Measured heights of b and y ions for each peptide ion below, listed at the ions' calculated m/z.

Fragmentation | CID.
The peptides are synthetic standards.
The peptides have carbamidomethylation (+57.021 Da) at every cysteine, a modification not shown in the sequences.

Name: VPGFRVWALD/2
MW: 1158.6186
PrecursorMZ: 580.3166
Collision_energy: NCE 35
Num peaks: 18
197.128 10 b2
247.129 60 y2
318.166 20 y3
421.737 10 b7²⁺
457.256 180 b8²⁺
482.256 20 y8²⁺
504.245 50 y4
513.798 460 b9²⁺
530.782 999 y9²⁺
557.319 150 b5
656.388 50 b6
759.415 30 y6
842.467 120 b7
906.483 10 y7
913.504 220 b8
963.505 170 y8
1026.588 30 b9
1060.557 40 y9

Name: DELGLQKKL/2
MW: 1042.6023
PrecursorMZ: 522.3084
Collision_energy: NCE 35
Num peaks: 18
245.077 529 b2
260.197 160 y2
315.221 20 y5²⁺
343.732 70 y6²⁺
358.161 110 b3
388.292 110 y3
400.274 999 y7²⁺
415.182 150 b4
456.761 280 b8²⁺
464.795 749 y8²⁺
516.350 50 y4
528.266 60 b5
629.434 100 y5
656.325 110 b6
686.456 609 y6
784.420 80 b7
799.540 230 y7
912.515 80 b8

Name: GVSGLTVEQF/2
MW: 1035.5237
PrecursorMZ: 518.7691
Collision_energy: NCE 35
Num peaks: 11
166.086 436 y1
244.129 57 b3
294.145 597 y2
301.151 23 b4
414.235 368 b5
423.187 539 y3
614.351 964 b7
623.304 80 y5
743.393 953 b8
793.409 34 y7
871.452 999 b9

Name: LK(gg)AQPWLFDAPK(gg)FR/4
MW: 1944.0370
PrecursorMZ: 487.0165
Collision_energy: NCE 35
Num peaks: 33
278.166 50 b4²⁺
322.187 30 y2
326.692 30 b5²⁺
331.193 180 y4²⁺
332.175 30 y7³⁺
356.229 30 b2
366.711 160 y5²⁺
369.870 70 y8³⁺
419.732 330 b6²⁺
424.225 50 y6²⁺
427.266 20 b3
431.896 10 y9³⁺
464.247 799 y10³⁺
476.274 300 b7²⁺
497.759 340 y7²⁺
530.612 10 y12³⁺
541.960 10 b12³⁺
549.808 10 b8²⁺
554.301 999 y8²⁺
555.325 350 b4
564.325 30 y3
607.322 60 b9²⁺
611.325 60 y13³⁺
642.840 40 b10²⁺
647.341 60 y9²⁺
652.378 40 b5
661.378 110 y4
691.367 10 b11²⁺
695.867 200 y10²⁺
732.415 30 y5
759.896 60 y11²⁺
838.457 20 b6
847.442 30 y6

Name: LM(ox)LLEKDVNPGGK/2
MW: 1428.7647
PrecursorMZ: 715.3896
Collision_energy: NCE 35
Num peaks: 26
261.156 200 y3
343.677 20 y7²⁺
358.208 999 y4
374.211 190 b3
407.725 50 y8²⁺
472.251 20 y5
479.768 80 b8²⁺
487.295 90 b4
528.788 30 y10²⁺
571.320 30 y6
585.330 130 y11²⁺
613.826 230 b11²⁺
616.337 100 b5
642.337 70 b12²⁺
658.848 230 y12²⁺
686.347 90 y7
744.432 30 b6
814.442 230 y8
859.459 70 b7
943.484 380 y9
958.528 30 b8
1056.568 260 y10
1072.571 769 b9
1169.652 350 y11
1226.645 20 b11
1283.666 40 b12

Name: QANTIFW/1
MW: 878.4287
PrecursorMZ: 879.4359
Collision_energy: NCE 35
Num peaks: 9
314.146 96 b3
352.166 64 y2
415.194 106 b4
465.250 244 y3
528.278 978 b5
566.297 21 y4
675.346 999 b6
680.340 32 y5
751.377 21 y6

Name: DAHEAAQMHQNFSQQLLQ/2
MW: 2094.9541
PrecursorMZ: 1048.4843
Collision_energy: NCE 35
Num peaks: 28
453.173 20 b4
501.303 20 y4
524.210 20 b5
595.247 20 b6
690.791 10 b12²⁺
716.394 20 y6
723.306 30 b7
798.336 40 b14²⁺
854.346 70 b8
862.366 350 b15²⁺
863.462 30 y7
918.908 749 b16²⁺
955.452 50 y16²⁺
975.450 999 b17²⁺
977.505 20 y8
991.405 90 b9
1105.564 10 y9
1119.464 40 b10
1233.507 40 b11
1242.623 40 y10
1373.663 20 y11
1380.575 90 b12
1467.607 30 b13
1501.722 20 y12
1572.759 20 y13
1595.666 40 b14
1643.796 20 y14
1723.724 30 b15

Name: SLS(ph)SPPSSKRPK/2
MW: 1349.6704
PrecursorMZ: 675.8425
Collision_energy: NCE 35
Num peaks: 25
201.123 150 b2
244.166 130 y2
351.716 20 y6²⁺
368.122 50 b3
400.267 210 y3
448.769 719 y8²⁺
455.154 80 b4
476.213 30 b9²⁺
492.285 999 y9²⁺
528.362 230 y4
552.207 90 b5
554.263 360 b10²⁺
575.784 360 y10²⁺
602.790 190 b11²⁺
615.394 180 y5
649.259 490 b6
702.426 150 y6
799.478 140 y7
823.323 20 b8
896.531 609 y8
951.418 50 b9
983.563 260 y9
1107.519 170 b10
1150.562 80 y10
1204.572 50 b11

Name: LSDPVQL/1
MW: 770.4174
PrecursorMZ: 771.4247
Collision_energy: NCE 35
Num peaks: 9
260.160 80 y2
316.150 10 b3
359.229 10 y3
413.203 20 b4
456.282 609 y4
512.271 350 b5
571.309 270 y5
640.330 999 b6
658.341 30 y6

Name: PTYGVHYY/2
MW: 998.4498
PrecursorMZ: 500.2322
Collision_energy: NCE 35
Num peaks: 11
182.081 140 y1
199.108 360 b2
319.650 40 y5²⁺
328.164 589 b6²⁺
345.145 639 y2
362.171 40 b3
401.182 100 y6²⁺
409.695 999 b7²⁺
419.193 509 b4
451.706 20 y7²⁺
482.203 450 y3

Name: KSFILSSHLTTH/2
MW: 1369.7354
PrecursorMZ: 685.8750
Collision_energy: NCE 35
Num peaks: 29
216.134 40 b2
257.124 160 y2
348.177 130 y6²⁺
358.172 210 y3
363.203 30 b3
391.693 20 y7²⁺
448.235 120 y8²⁺
450.751 30 b8²⁺
471.256 150 y4
476.287 180 b4
504.777 90 y9²⁺
507.293 60 b9²⁺
557.816 80 b10²⁺
578.311 240 y10²⁺
589.371 360 b5
608.315 320 y5
621.828 969 y11²⁺
676.403 739 b6
695.347 220 y6
763.435 100 b7
782.379 999 y7
895.463 969 y8
900.494 180 b8
1008.547 260 y9
1013.578 410 b9
1114.625 360 b10
1155.616 180 y10
1215.673 589 b11
1242.648 210 y11